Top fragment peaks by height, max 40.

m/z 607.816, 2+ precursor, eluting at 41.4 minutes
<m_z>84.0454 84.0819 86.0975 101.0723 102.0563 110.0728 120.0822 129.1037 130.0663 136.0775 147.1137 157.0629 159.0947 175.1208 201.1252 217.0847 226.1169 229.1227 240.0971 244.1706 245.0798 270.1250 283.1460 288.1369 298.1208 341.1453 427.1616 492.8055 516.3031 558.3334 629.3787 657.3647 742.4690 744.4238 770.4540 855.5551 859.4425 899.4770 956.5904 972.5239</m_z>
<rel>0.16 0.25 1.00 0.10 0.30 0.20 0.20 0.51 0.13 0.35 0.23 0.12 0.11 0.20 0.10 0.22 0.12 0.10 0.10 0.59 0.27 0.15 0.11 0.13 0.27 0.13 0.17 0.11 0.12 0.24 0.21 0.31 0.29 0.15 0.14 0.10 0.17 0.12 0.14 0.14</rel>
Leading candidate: EWEIAQVDPK 0.85; other 0.15
Chemical formula: C55H83N13O18; Monoisotopic mass: 1213.5979 Da; Share of listed intensity explained: 43%; Neutral mass: 1213.617 Da; Specificity: one end was not made by the enzyme
Ions assigned:
147.11  y1
657.36  y6
770.45  y7
899.48  y8
129.10  y1-H2O
298.12  b2-H2O
427.16  b3-H2O
102.06  a1
288.14  a2
84.05  imm(E-H2O)
84.08  imm(K-NH3)
86.10  imm(L/I)
101.07  imm(Q)

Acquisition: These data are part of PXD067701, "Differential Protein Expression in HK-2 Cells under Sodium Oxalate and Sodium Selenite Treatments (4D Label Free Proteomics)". The material is from Homo sapiens. Human proximal tubular HK-2 cells were exposed to sodium oxalate (with sodium selenite also studied) to investigate oxalate-induced injury and ferroptosis by label-free proteomics. These runs hold untreated HK-2 cells and sodium oxalate-treated cells, three replicates each. Sample conditions: strain: HK-2; material: cells. The protein sample was treated with trypsin for digestion. Which instrument and fragmentation? Q Exactive and HCD.